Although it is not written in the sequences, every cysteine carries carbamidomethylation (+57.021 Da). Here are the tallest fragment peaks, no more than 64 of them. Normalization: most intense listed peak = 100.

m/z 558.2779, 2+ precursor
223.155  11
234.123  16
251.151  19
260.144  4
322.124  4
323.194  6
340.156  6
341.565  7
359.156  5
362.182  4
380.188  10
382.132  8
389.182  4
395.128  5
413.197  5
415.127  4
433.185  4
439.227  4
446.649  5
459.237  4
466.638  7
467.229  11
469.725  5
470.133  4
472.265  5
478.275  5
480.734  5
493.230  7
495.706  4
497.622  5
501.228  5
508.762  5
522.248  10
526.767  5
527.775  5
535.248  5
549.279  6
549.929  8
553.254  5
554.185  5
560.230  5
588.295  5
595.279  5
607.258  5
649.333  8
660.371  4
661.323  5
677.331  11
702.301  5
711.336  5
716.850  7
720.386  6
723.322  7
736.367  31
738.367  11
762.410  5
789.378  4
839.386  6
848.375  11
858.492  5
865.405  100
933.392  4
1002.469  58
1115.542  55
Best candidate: LHESPTFER
P(correct): 98%
Modified residues: none | Calculated monoisotopic mass: 1114.5407 Da | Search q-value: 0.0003 | Protein: Transporter, major facilitator superfamily (CCNA_01031, A0A0H3C6B2) | Position in protein: 212-220 | Measured neutral mass: 1114.541 Da | Stretches of unproven order: P5-R9
Peak assignments:
223.155  11 (a2)
234.123  16 (none)
251.151  19 (b2)
260.144  4 (none)
322.124  4 (none)
323.194  6 (none)
340.156  6 (none)
341.565  7 (none)
359.156  5 (none)
362.182  4 (b3-18)
380.188  10 (b3)
382.132  8 (none)
389.182  4 (none)
395.128  5 (none)
413.197  5 (none)
415.127  4 (none)
433.185  4 (none)
439.227  4 (none)
446.649  5 (none)
459.237  4 (none)
466.638  7 (none)
467.229  11 (b4)
469.725  5 (none)
470.133  4 (none)
472.265  5 (none)
478.275  5 (none)
480.734  5 (none)
493.230  7 (y8-17^2)
495.706  4 (none)
497.622  5 (none)
501.228  5 (none)
508.762  5 (none)
522.248  10 (none)
526.767  5 (none)
527.775  5 (none)
535.248  5 (y4-17)
549.279  6 (p-18^2)
549.929  8 (none)
553.254  5 (none)
554.185  5 (none)
560.230  5 (none)
588.295  5 (none)
595.279  5 (none)
607.258  5 (none)
649.333  8 (y5)
660.371  4 (none)
661.323  5 (none)
677.331  11 (none)
702.301  5 (none)
711.336  5 (none)
716.850  7 (none)
720.386  6 (none)
723.322  7 (none)
736.367  31 (y6)
738.367  11 (none)
762.410  5 (none)
789.378  4 (none)
839.386  6 (none)
848.375  11 (y7-17)
858.492  5 (none)
865.405  100 (y7)
933.392  4 (none)
1002.469  58 (y8)
1115.542  55 (none)

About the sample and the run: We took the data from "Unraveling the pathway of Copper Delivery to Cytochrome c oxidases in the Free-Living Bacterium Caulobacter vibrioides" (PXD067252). The sample comes from Caulobacter vibrioides NA1000. The sample: strain: NA1000; material: whole cells. The sample was digested using trypsin. The experiment used timsTOF Pro as its mass spectrometer.